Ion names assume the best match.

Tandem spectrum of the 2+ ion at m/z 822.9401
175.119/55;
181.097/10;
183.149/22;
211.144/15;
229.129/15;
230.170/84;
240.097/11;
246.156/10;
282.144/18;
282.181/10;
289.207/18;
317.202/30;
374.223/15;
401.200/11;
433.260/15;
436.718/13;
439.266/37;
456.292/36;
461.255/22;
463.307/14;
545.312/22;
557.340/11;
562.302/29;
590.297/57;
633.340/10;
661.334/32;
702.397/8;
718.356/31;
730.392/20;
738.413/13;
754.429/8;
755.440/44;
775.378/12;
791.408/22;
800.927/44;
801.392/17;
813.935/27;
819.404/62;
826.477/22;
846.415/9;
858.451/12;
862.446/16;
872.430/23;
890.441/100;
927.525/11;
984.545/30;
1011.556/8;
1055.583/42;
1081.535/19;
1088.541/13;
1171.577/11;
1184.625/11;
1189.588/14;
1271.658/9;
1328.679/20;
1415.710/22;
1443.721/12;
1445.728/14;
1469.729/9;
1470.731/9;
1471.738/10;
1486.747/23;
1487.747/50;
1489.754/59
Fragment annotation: y1 +R at 175.119 | y2 +A at 246.156 | y4 +PI at 456.292 | y5 +T at 557.340 | y7 +PT at 755.440 | y8 +A at 826.477 | y9 +T at 927.525 | y10 +G at 984.545 | y11 +A at 1055.583 | y12 +E at 1184.625 | y13 +S at 1271.658 | y14 +G at 1328.679 | b1 +(+229.16)-S at 317.202 | b2 +G at 374.223 | b3 +S at 461.255 | b4 +E at 590.297 | b5 +A at 661.334 | b6 +G at 718.356 | b7 +T at 819.404 | b8 +A at 890.441 | b10 +PT at 1088.541 | b11 +T at 1189.588 | y2-NH3 at 229.129 | y4-NH3 at 439.266 | y7-NH3 at 738.413 | b7-H2O at 801.392 | b8-H2O at 872.430 | b11-H2O at 1171.577 | a1 at 289.207 | a3 at 433.260 | a4 at 562.302 | a5 at 633.340 | a7 at 791.408 | a8 at 862.446 | parent-H2O++ at 813.935 | int PI-CO at 183.149 | int PI at 211.144 | int PIA at 282.181 | intact tag at 230.170
Proposed peptide: (+229.16)-SGSEAGTAPTTPIAR - 99%
Monoisotopic mass: 1643.8682 Da | Precursor error: -1.5 ppm | Matched intensity: 70% | Backbone bonds with an ion: 12 of 14 | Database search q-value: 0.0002 | Protein: Protein purity of essence (poe, Q9VLT5) | Location: 432-446 | Precursor neutral mass: 1643.866 Da | Order not shown by the fragments: P9-T10, P12-I13

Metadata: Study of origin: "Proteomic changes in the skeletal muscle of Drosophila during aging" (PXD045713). Material from Drosophila melanogaster was analysed. Protease used: trypsin. Instrument: Orbitrap Fusion (fragmentation by HCD).